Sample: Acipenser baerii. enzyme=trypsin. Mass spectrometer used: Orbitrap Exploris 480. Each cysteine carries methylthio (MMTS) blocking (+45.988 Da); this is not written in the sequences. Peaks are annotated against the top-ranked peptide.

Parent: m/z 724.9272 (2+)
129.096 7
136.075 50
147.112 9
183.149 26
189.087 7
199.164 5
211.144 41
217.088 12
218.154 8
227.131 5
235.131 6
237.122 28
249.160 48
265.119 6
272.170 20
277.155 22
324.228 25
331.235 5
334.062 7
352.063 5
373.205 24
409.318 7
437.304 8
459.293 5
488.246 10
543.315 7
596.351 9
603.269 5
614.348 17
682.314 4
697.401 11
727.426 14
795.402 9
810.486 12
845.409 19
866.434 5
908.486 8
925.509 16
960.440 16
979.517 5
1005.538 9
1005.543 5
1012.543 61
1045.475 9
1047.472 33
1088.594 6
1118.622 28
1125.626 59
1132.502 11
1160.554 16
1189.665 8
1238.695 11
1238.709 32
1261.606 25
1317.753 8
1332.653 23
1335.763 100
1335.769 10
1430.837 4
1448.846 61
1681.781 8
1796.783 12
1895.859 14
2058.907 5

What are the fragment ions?
y1	147.112
a2	183.149
b2	211.144
b3	324.228
y3	331.235
y4	459.293
y5	596.351
y6	697.401
y7	810.486
y8-17	908.486
y8	925.509
y9	1012.543
b10	1118.622
y10	1125.626
y11	1238.709
y12-18	1317.753
y12	1335.763
precursor	1448.846

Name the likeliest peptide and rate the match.
IPLLSDLTHQIAK
ID confidence: almost certain
Probably co-isolated: LYVDSCIATLSDNKDSEPR (3+, m/z 724.67): y2 272.170, b2 277.155, y4 488.246, y5 603.269, y7 845.409, y8 960.440, y9 1047.472, y10 1160.554, y11 1261.606, y16 1796.783, y17 1895.859, y18 2058.907